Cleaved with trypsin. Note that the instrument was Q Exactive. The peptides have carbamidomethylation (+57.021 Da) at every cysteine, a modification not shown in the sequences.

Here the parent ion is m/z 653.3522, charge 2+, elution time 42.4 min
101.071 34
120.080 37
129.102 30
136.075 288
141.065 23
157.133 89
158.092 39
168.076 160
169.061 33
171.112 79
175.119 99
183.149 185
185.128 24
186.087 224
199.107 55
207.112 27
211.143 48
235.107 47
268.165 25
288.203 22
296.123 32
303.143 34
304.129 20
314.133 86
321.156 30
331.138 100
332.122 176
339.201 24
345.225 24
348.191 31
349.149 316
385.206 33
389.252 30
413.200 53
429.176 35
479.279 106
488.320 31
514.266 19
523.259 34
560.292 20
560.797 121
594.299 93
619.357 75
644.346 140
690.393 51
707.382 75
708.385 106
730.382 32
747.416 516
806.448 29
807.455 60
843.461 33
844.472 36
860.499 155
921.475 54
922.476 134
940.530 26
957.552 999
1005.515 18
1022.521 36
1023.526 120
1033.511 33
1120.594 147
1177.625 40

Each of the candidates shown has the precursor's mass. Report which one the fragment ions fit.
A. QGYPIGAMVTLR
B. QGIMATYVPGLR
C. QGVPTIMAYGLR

Candidate A: QGYPIGAMVTLR. b and y ions with a match: 13 for A, 5 for B and 5 for C.

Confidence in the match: confident
Annotated peaks: 175.119 (y1) | 288.203 (y2) | 389.252 (y3) | 488.320 (y4) | 619.357 (y5) | 690.393 (y6) | 747.416 (y7) | 860.499 (y8) | 957.552 (y9) | 479.279 (y9^2) | 1177.625 (y11) | 186.087 (b2) | 349.149 (b3) | 940.530 (y9-NH3) | 168.076 (b2-H2O) | 169.061 (b2-NH3) | 331.138 (b3-H2O) | 332.122 (b3-NH3) | 429.176 (b4-NH3) | 101.071 (a1) | 158.092 (a2) | 321.156 (a3) | 644.346 (p-H2O^2) | 171.112 (int(IG)) | 183.149 (int(PI-CO)) | 211.143 (int(PI)) | 268.165 (int(PIG)) | 339.201 (int(PIGA)) | 136.075 (imm(Y))